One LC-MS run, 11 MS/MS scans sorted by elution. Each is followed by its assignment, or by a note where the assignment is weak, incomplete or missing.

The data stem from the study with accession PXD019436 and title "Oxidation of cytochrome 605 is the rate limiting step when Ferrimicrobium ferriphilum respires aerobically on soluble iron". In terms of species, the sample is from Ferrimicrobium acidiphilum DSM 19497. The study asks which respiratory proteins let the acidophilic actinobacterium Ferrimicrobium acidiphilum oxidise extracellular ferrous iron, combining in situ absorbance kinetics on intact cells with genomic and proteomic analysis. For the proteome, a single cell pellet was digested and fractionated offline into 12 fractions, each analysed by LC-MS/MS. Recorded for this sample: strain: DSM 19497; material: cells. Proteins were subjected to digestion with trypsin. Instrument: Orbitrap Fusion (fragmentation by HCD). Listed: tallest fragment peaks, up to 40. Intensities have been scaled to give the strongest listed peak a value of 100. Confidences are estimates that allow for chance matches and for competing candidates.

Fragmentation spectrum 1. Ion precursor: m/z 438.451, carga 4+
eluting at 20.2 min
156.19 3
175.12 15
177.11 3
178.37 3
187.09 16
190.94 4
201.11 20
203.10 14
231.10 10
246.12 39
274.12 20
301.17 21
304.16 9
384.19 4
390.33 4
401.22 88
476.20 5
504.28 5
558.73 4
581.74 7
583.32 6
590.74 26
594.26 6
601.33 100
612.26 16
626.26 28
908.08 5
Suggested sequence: TEEDGM(ox)HHLGGAVPER - good, 90%
Formula: C71H111N23O27S; Calculated monoisotopic mass: 1749.7740 Da; Order taken from the database: T1-E2, E3-G11
Explained peaks:
175.12 → y1
201.11 → y3^2+
203.10 → a2
231.10 → b2
304.16 → y2
384.19 → y3-NH3
401.22 → y3
581.74 → b11-H2O^2+
590.74 → b11^2+
626.26 → b12^2+

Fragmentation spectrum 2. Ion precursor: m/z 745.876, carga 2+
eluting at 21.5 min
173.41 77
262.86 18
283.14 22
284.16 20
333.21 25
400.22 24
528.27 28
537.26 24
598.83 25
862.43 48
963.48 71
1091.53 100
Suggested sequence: AATGVQTSVETSPSR - tentative, 60%
Explained peaks:
283.14 → b4-H2O
400.22 → b5
528.27 → b6
537.26 → y10-H2O^2+
862.43 → y8
963.48 → y9
1091.53 → y10

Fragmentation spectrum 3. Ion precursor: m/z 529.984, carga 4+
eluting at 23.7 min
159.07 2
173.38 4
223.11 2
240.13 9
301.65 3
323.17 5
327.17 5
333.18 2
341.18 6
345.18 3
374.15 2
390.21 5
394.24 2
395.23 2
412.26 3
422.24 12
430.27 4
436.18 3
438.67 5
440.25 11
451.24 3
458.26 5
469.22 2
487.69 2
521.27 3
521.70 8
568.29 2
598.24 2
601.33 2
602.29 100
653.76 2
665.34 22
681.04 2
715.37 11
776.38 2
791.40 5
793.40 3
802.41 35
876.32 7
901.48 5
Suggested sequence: HGHNEGDEPSYTQPVMYR - good, 90%
Formula: C90H129N27O31S; Calculated monoisotopic mass: 2115.9069 Da; Order taken from the database: H1-D7, P9-T12, M16-R18
Explained peaks:
333.18 → y5^2+
374.15 → b7^2+
438.67 → b8^2+
469.22 → y3
521.70 → b10-H2O^2+
568.29 → y4
653.76 → b12-H2O^2+
665.34 → y5
776.38 → y6-NH3
793.40 → y6
876.32 → b8

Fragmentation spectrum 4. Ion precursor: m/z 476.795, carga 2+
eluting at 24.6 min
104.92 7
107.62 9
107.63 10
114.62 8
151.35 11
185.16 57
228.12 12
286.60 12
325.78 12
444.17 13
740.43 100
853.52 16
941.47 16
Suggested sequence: VITELLHK - good, 90%
Formula: C44H77N11O12; Calculated monoisotopic mass: 951.5753 Da; Order taken from the database: T3-K8
Explained peaks:
185.16 → a2
740.43 → y6
853.52 → y7

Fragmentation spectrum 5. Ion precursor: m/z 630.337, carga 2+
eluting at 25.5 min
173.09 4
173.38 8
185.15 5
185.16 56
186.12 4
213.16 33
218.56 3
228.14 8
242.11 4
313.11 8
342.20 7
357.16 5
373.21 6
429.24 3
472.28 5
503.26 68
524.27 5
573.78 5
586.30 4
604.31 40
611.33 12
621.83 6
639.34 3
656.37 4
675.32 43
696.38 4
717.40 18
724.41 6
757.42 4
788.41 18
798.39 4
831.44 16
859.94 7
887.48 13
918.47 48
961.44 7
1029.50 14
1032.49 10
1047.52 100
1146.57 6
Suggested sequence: LVESNLTPC(cam)VK - firm, 99%
Formula: C54H94N14O18S; Calculated monoisotopic mass: 1258.6591 Da; Order taken from the database: L1-V2, P8-K11
Explained peaks:
185.16 → a2
213.16 → b2
228.14 → NL internal
342.20 → b3
357.16 → PC(cam)V internal
429.24 → b4
503.26 → y4
524.27 → y9^2+
586.30 → y5-H2O
604.31 → y5
621.83 → precursor-NH3^2+
639.34 → b6-NH3
717.40 → y6
831.44 → y7
918.47 → y8
1029.50 → y9-H2O
1047.52 → y9
Probably mixed in: ATSLVIPAM(ox)QGR (2+, m/z 630.34): b2 173.09, b4 373.21, b5 472.28, y6 675.32, y7 788.41, y8 887.48

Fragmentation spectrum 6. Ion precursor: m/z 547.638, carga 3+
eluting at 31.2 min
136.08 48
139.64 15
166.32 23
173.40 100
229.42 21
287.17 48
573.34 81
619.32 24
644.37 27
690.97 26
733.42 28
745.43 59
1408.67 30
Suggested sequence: YKVTQLYTAPTSIR - good, 90%
Formula: C75H121N19O22; Calculated monoisotopic mass: 1639.8934 Da; Order taken from the database: Y1-L6, P10-R14
Explained peaks:
136.08 → immonium Y
287.17 → y5^2+
573.34 → y5
644.37 → y6
733.42 → b6
745.43 → y7

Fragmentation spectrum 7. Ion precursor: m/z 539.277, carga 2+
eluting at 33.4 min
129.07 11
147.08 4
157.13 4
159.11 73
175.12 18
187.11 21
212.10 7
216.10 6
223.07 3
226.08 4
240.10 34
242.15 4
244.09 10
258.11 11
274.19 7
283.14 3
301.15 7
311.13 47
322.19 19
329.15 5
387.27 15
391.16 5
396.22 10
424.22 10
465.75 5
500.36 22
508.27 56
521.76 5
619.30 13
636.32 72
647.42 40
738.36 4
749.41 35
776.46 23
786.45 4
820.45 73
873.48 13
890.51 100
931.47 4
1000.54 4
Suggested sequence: EQALQWFR - firm, 99%
Formula: C50H72N14O13; Calculated monoisotopic mass: 1076.5403 Da; Order taken from the database: E1-Q2
Explained peaks:
175.12 → y1
240.10 → b2-H2O
242.15 → LQ internal
258.11 → b2
301.15 → a3
311.13 → b3-H2O
322.19 → y2
329.15 → b3
424.22 → b4-H2O
508.27 → y3
619.30 → y4-NH3
636.32 → y4
738.36 → b6-H2O
749.41 → y5
820.45 → y6
931.47 → y7-NH3

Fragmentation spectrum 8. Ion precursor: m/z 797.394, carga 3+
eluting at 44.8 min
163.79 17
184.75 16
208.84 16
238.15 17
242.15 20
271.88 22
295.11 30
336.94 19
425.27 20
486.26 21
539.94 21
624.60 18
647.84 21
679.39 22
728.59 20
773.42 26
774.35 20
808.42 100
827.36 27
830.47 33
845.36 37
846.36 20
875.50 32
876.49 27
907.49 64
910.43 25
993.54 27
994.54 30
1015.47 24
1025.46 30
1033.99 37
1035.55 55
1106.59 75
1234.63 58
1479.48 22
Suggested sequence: FM(ox)YQTGTPTLQAQVEAFATAAK - good, 90%
Formula: C107H164N26O34S; Calculated monoisotopic mass: 2389.1624 Da; Order taken from the database: F1-M2, Y3-T7, P8-Q11, E15-K22
Explained peaks:
242.15 → LQ internal
295.11 → b2
773.42 → y15^2+
808.42 → y8
907.49 → y9
1035.55 → y10
1106.59 → y11

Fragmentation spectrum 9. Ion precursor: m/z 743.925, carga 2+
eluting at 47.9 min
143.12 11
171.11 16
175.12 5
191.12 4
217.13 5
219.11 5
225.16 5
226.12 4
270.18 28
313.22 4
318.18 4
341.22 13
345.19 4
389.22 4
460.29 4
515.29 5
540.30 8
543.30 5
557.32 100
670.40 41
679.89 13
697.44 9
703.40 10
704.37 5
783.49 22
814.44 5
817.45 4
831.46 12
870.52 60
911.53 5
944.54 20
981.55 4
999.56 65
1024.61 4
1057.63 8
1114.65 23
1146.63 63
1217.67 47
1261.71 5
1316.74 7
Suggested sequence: GIVAFESLIPVWR - firm, 99%
Formula: C72H111N17O17; Calculated monoisotopic mass: 1485.8344 Da; Order taken from the database: G1-I2, P10-W12
Explained peaks:
143.12 → a2
171.11 → b2
175.12 → y1
191.12 → AF-CO internal
219.11 → AF internal
270.18 → b3
313.22 → a4
318.18 → VAF internal
341.22 → b4
540.30 → y4-NH3
557.32 → y4
670.40 → y5
704.37 → b7
783.49 → y6
817.45 → b8
870.52 → y7
981.55 → y8-H2O
999.56 → y8
1146.63 → y9
1217.67 → y10
1316.74 → y11
Probably mixed in: AGPFGLLQSLADGIK (2+, m/z 743.92): b3 226.12, b6 543.30, y7 703.40, y8 831.46, y9 944.54, y10 1057.63, y11 1114.65, y12 1261.71

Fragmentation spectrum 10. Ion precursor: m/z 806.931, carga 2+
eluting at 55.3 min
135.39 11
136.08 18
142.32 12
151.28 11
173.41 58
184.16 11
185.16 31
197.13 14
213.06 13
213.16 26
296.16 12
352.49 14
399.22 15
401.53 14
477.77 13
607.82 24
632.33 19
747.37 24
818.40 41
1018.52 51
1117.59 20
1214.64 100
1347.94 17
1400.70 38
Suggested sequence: VLADPVSLADGTEIGR - good, 90%
Formula: C69H117N19O25; Calculated monoisotopic mass: 1611.8468 Da; Order taken from the database: V1-L2, A3-D4, S7-L8, G11-R16
Explained peaks:
185.16 → a2
197.13 → PV internal
213.16 → b2
399.22 → b4
607.82 → y12^2+
632.33 → y6
747.37 → y7
818.40 → y8
1018.52 → y10
1117.59 → y11
1214.64 → y12
1400.70 → y14

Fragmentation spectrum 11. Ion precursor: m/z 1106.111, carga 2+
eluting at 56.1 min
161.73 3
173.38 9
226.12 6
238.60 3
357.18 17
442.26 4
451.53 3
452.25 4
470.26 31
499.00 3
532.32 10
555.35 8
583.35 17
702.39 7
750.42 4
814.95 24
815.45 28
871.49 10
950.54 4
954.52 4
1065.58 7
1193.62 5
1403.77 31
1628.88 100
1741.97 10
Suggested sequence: DLGALLPQPLQDTVFAPLFR - good, 90%
Formula: C104H163N25O28; Calculated monoisotopic mass: 2210.2099 Da; Order taken from the database: D1-A4, P7-Q8, P9-L10, T13-V14, F15-A16, P17-R20
Explained peaks:
226.12 → PQ internal
357.18 → b4
442.26 → a5
452.25 → b5-H2O
470.26 → b5
532.32 → y4
555.35 → a6
583.35 → b6
702.39 → y12^2+
750.42 → y6
814.95 → y14^2+
815.45 → y14^2+ 13C
871.49 → y15^2+
950.54 → y8
1065.58 → y9
1193.62 → y10
1403.77 → y12
1628.88 → y14
1741.97 → y15